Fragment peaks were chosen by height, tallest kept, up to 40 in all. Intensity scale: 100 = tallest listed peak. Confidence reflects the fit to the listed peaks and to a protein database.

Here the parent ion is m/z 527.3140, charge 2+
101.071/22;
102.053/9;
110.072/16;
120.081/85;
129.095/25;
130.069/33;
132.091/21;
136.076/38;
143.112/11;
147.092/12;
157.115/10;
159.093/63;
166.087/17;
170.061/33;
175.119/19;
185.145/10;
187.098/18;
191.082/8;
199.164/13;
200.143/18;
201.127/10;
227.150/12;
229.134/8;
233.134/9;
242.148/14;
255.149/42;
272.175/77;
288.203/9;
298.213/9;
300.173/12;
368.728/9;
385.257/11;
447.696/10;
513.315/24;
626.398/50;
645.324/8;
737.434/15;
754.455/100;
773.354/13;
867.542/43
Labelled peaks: y6 (754.455); y2 (272.175); W immonium (159.093); y5 (626.398); y7 (867.542); y2-17 (255.149); y4 (513.315); Q immonium (101.071); y1 (175.119); y6-17 (737.434); int(LQ) (242.148); b2 (300.173); y3 (385.257)
Interpretation: WLQLQIPR
Match confidence: secure, 99%
Modified residues: none; Chemical formula: C50H80N14O11; Calculated monoisotopic mass: 1052.6131 Da; Precursor error: +0.3 ppm; Explained intensity: 51%; Bond coverage: 7 of 7; Protein's organism: Homo sapiens; Termini: one end was not made by the enzyme; Stretches of unproven order: none

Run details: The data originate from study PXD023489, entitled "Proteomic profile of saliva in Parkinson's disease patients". The sample under study is from Homo sapiens. Experimental condition: material: saliva. Proteins were subjected to digestion with trypsin. The experiment used Q Exactive as its mass spectrometer.